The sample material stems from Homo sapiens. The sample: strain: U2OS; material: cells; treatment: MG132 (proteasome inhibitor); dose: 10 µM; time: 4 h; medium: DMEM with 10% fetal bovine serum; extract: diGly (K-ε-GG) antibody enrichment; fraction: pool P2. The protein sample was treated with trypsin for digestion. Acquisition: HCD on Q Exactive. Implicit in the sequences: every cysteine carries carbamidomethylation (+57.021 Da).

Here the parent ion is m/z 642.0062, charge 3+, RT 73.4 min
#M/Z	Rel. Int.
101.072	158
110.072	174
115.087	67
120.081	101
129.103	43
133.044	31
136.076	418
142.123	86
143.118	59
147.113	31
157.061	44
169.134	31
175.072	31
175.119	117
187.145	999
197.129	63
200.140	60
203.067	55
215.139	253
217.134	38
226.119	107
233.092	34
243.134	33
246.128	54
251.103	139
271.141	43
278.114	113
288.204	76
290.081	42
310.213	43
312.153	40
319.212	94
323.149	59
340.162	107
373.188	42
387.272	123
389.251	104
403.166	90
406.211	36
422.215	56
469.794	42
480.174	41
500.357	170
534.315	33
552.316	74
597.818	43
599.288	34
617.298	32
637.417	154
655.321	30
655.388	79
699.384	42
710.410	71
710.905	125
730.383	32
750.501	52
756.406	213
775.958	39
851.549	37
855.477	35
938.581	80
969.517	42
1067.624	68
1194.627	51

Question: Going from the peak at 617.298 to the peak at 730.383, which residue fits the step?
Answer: That is a gap of 113.085, so it matches leucine or isoleucine (L/I) (residue mass 113.084).

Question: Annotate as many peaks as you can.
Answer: y1 +K 147.113 | y2 +K(gg) 389.251 | y3 +Y 552.316 | y4 +F 699.384 | y5 +G 756.406 | y6 +V 855.477 | y7 +N 969.517 | y9 +PQ 1194.627 | y9 2+ 597.818 | b2 +IT 215.139 | b5 +LEC 617.298 | b6 +L 730.383 | y1-H2O 129.103 | b2-H2O 197.129 | b3-H2O 310.213 | b5-H2O 599.288 | a2 187.145 | internal PQ 226.119 | internal LE 243.134 | internal NVG 271.141 | internal EC 290.081 | internal PQN 340.162 | internal LEC 403.166 | internal YK(gg) 406.211 | imm(Q) 101.072 | imm(F) 120.081 | imm(C(cam)) 133.044 | imm(Y) 136.076

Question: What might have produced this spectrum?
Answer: ITLECLPQNVGFYK(gg)K
How sure: 0.99

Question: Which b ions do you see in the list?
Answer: b2, b5 and b6.

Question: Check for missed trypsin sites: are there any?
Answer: Zero.

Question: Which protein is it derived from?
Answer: Glucosamine 6-phosphate N-acetyltransferase (GNPNAT1, Q96EK6), residues 153 to 167.

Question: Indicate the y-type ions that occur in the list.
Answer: y1, y2, y3, y4, y5, y6, y7 and y9.